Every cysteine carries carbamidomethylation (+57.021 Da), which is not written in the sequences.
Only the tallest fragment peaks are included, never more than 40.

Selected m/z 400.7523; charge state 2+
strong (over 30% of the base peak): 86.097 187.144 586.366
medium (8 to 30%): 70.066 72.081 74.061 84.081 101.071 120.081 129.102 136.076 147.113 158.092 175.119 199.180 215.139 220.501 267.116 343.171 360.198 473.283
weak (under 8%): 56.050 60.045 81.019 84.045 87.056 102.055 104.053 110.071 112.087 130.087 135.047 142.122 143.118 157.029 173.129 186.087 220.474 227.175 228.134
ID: TLLLNAR (prob. 99%)
Modified residues: none
Calculated monoisotopic mass: 799.4916 Da
Mass error: -1.9 ppm
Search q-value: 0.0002
Protein: FACT complex subunit (PF3D7_0517400, Q8I3T4)
Residues the ladder does not order: T1-L2, N5-A6
What each peak is: 74.06 (a1) | 86.10 (immonium L/I) | 87.06 (immonium N) | 112.09 (immonium R-NH3) | 158.09 (y1-NH3) | 175.12 (y1) | 186.09 (internal NA) | 187.14 (a2) | 199.18 (internal LL-CO) | 215.14 (b2) | 227.18 (internal LL) | 228.13 (internal LN) | 343.17 (y3-NH3) | 360.20 (y3) | 473.28 (y4) | 586.37 (y5)

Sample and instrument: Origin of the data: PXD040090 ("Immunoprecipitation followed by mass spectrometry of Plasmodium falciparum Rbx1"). Organism: Plasmodium falciparum 3D7. Sample details: genotype: episomal PfRbx1-myc expression; treatment: Myc-Trap immunoprecipitation; extract: anti-Myc immunoprecipitate eluate. Cleaved with trypsin. MS instrument: Q Exactive HF | fragmentation: HCD.